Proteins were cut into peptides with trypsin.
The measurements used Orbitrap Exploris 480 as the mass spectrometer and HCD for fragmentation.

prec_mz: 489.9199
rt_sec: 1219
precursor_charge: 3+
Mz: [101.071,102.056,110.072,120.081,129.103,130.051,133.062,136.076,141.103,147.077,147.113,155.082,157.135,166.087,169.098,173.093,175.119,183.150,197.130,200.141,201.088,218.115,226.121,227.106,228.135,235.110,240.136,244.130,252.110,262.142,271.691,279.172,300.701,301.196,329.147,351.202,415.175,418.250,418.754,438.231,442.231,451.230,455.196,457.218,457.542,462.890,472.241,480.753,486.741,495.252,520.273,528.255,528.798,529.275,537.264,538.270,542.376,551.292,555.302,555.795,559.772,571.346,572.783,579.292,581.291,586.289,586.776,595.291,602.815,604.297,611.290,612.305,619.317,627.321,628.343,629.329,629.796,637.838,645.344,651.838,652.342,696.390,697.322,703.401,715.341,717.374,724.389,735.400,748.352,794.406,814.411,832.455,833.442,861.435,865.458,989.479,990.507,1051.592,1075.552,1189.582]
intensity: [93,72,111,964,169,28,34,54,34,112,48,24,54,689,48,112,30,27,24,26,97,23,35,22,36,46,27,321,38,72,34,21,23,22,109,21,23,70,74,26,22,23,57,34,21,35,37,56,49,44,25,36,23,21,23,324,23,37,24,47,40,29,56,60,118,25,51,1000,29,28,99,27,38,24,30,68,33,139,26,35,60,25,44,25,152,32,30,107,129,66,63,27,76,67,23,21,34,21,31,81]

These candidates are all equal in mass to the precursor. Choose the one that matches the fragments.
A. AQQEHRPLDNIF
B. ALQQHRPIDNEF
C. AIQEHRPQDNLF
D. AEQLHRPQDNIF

(D)

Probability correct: 99%
Ion assignments: 166.087: y1 | 279.172: y2 | 201.088: b2 | 329.147: b3 | 442.231: b4 | 579.292: b5 | 735.400: b6 | 832.455: b7 | 480.753: b8^2+ | 538.270: b9^2+ | 1189.582: b10 | 595.291: b10^2+ | 651.838: b11^2+ | 715.341: y6-H2O | 717.374: b6-H2O | 472.241: b8-NH3^2+ | 586.289: b10-H2O^2+ | 586.776: b10-NH3^2+ | 173.093: a2 | 200.141: int(NI-CO) | 226.121: int(PQ) | 228.135: int(NI) | 101.071: immonium Q | 102.056: immonium E | 110.072: immonium H | 120.081: immonium F